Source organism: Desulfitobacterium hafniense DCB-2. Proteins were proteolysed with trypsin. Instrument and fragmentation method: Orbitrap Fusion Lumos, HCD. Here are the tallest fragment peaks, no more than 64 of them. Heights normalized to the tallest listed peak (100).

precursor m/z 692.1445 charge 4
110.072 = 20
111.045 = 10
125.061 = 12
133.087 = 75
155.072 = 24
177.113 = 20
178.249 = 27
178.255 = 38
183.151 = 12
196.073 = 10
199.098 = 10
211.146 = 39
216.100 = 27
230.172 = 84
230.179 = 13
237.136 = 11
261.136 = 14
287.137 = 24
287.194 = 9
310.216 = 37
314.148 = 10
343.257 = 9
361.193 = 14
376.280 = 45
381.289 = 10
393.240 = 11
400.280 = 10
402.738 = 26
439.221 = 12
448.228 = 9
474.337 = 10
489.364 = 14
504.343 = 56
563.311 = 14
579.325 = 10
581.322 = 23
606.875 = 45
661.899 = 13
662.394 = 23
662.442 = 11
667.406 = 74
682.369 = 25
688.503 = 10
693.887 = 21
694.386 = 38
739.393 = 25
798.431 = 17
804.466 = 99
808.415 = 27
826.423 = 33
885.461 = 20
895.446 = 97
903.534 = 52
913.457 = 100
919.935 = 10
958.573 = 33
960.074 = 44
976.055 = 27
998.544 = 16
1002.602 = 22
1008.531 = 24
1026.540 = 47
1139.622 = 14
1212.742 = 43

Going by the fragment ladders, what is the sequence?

Neutral precursor mass: 2764.549 Da, from m/z 692.1445 at charge 4+.

Starting from water plus a proton (19.018), the y series reads from the C-terminus:
y1 376.280: +357.262 = K(+229.16)
y2 504.343: +128.063 = Q
y3 667.406: +163.063 = Y
y4 804.466: +137.060 = H
y5 903.534: +99.068 = V
y6 1002.602: +99.068 = V
y8 1212.742: +210.140 = a gap that fits L/I + P (order open)
Delta (MH+ - last y): 1552.81 = residues not identified by this step

From a start of one proton (1.007), the b ions read from the N-terminal end:
b1 393.240: +392.233 = Y with the terminal +229.16
b3 581.322: +188.082 = a gap that fits S + T (order open)
b4 682.369: +101.047 = T
b5 739.393: +57.024 = G
b6 826.423: +87.030 = S
b7 913.457: +87.034 = S
b8 1026.540: +113.083 = L/I
b9 1139.622: +113.082 = L/I

The complement of y 1212.742 lies 414.20 from b 1139.622: residues not identified by this step

Sequence with mass gaps: [+229.1629]-Y<gap 188.082>TGSSLL<gap 414.20><gap 210.140>VVHYQK[+229.1629]. L = Leu or Ile.

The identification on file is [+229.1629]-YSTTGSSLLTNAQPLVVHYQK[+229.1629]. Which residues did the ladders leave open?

The gap of 188.082 is ST, calculated 188.080.
The gap of 414.20 is TNAQ, calculated 414.186.
The gap of 210.140 is PL, calculated 210.137.
Calculated mass 2764.517 Da; observed 2764.549 Da.

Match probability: 99%
Labelled peaks:
- 376.280: y1
- 504.343: y2
- 667.406: y3
- 804.466: y4
- 402.738: y4^2+
- 903.534: y5
- 1002.602: y6
- 1212.742: y8
- 606.875: y8^2+
- 393.240: b1
- 581.322: b3
- 682.369: b4
- 739.393: b5
- 826.423: b6
- 913.457: b7
- 1026.540: b8
- 1139.622: b9
- 662.394: y9-NH3^2+
- 563.311: b3-H2O
- 808.415: b6-H2O
- 895.446: b7-H2O
- 1008.531: b8-H2O
- 798.431: a6
- 885.461: a7
- 998.544: a8
- 183.151: PL-CO internal
- 211.146: PL internal
- 216.100: TN internal
- 237.136: VH internal
- 287.137: TNA internal
- 310.216: PLV internal
- 314.148: NAQ internal
- 110.072: imm. H
- 230.172: cleaved tag